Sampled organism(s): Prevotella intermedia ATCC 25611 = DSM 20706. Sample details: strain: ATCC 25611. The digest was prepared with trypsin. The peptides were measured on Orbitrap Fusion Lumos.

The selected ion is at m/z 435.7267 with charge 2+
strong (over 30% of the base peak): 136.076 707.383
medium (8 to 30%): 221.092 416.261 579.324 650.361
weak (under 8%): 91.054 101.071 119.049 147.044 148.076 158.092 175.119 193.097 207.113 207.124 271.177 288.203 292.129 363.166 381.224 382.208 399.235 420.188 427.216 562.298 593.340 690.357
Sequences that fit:
- YGAYQLR (confidence 0.99)
Calculated monoisotopic mass: 869.4396 Da; Cleavages seen: 6 of 6; Precursor neutral mass: 869.439 Da; Termini: one end was not made by the enzyme; Order not fixed by the main ion series: none
Labelled peaks: [(101.071, "Q immonium"), (136.076, "Y immonium"), (158.092, "y1-NH3+"), (175.119, "y1+"), (193.097, "a2+"), (221.092, "b2+"), (271.177, "y2-NH3+"), (288.203, "y2+"), (292.129, "b3+"), (363.166, "internal AYQ"), (399.235, "y3-NH3+"), (416.261, "y3+"), (420.188, "internal GAYQ"), (427.216, "precursor-NH3++"), (562.298, "y4-NH3+"), (579.324, "y4+"), (650.361, "y5+"), (690.357, "y6-NH3+"), (707.383, "y6+")]